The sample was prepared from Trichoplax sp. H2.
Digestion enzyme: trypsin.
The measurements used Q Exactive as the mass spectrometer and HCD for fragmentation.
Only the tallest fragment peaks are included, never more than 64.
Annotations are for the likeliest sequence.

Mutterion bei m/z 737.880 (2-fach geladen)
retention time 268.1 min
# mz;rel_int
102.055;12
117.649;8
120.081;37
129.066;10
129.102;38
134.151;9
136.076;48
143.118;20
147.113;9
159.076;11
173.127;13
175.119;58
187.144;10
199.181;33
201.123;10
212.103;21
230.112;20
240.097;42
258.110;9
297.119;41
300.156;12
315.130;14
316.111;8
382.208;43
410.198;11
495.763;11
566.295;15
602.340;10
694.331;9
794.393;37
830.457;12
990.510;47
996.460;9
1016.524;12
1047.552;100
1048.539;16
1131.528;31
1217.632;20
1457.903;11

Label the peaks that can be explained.
- 175.119: y1
- 566.295: y4
- 794.393: y6
- 990.510: y8
- 495.763: y8^2
- 1047.552: y9
- 1217.632: y11
- 258.110: b2
- 315.130: b3
- 240.097: b2-18
- 297.119: b3-18
- 410.198: b4-18
- 102.055: a1
- 230.112: a2
- 136.076: imm. Y

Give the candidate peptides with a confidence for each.
EQGIGPVLDYLDR
Estimated confidence: 99%

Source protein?
Serine/threonine kinase-like domain-containing protein STKLD1 (TRIADDRAFT_63635, B3RNI9, Trichoplax adhaerens), residues 242 to 254.

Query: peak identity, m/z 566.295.
m/z 566.295 corresponds to y4, i.e. the last 4 residues (YLDR), charge 1+.

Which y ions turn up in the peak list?
y1, y4, y6, y8, y9 and y11.